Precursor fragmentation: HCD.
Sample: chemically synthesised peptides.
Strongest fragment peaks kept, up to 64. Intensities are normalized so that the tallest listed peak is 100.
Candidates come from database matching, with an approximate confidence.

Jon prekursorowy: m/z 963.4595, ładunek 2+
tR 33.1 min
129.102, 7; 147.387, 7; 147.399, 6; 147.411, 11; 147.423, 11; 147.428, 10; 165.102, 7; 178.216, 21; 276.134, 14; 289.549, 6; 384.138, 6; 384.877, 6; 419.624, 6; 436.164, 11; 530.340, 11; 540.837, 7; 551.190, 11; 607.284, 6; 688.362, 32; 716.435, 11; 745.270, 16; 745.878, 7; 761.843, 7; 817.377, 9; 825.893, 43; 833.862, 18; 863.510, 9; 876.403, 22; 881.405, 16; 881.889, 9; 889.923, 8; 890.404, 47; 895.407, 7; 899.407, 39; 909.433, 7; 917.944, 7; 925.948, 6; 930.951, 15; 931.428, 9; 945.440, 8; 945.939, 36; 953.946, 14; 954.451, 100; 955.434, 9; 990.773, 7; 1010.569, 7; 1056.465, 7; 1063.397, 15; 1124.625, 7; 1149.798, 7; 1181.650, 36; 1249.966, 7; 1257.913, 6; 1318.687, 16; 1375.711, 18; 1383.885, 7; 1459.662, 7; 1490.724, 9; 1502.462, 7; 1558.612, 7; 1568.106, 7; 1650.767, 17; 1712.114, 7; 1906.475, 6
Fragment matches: y1-H2O = 129.102, b2 = 276.134, b3 = 436.164, y4 = 530.340, b4 = 551.190, y12++ = 688.362, y6 = 716.435, b6 = 745.270, y13++ = 745.878, y14-NH3++ = 817.377, y14++ = 825.893, b14++ = 833.862, y7 = 863.510, b15-H2O++ = 881.405, b15-NH3++ = 881.889, y15++ = 889.923, b15++ = 890.404, precursor-H2O++ = 954.451, y8 = 1010.569, b9 = 1063.397, y9 = 1124.625, y10 = 1181.650, y11 = 1318.687, y12 = 1375.711, y13 = 1490.724, y14 = 1650.767
Leading candidate: FQC(cam)DGHGNFFSVRNLK [99%]
Monoisotopic mass: 1924.9003 Da
Precursor error: +2.2 ppm
Explained intensity: 57%
Residues the ladder does not order: S11-V12, R13-N14